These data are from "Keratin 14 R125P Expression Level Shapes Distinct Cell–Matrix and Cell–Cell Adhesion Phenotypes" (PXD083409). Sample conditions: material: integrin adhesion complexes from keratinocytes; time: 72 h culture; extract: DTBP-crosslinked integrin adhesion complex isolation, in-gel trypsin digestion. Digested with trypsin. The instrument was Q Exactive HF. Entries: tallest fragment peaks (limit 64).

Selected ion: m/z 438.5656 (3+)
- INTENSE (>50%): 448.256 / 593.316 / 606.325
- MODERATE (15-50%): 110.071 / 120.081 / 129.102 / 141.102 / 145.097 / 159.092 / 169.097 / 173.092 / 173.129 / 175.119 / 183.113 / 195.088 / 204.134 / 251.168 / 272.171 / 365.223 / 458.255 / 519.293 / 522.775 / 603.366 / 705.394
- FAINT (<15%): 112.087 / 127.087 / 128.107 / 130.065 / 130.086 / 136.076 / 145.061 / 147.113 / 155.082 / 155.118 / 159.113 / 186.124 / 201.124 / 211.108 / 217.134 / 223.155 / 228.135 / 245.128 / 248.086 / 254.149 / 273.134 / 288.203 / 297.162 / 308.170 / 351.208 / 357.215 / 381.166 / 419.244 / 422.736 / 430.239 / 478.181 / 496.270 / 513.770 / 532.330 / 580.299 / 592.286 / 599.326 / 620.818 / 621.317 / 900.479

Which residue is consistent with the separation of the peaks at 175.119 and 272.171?
The two peaks differ by 97.052; this matches proline (P), residue mass 97.053.

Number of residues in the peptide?
Residue count: 11.

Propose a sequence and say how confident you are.
* LNWGHIPSHPR (near certain)

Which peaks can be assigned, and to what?
y_1 (175.119), y_2 (272.171), y_4 (496.270), y_5 (593.316), y_5^2 (297.162), y_8 (900.479), b_2 (228.135), y_10-NH3^2 (592.286), b_2-NH3 (211.108), internal-GHI (308.170), internal-WGH (381.166), imm(H) (110.071), imm(R-NH3) (112.087), imm(W) (159.092)

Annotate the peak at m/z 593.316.
The peak at m/z 593.316 belongs to y_5, i.e. the last 5 residues (PSHPR), charge 1+.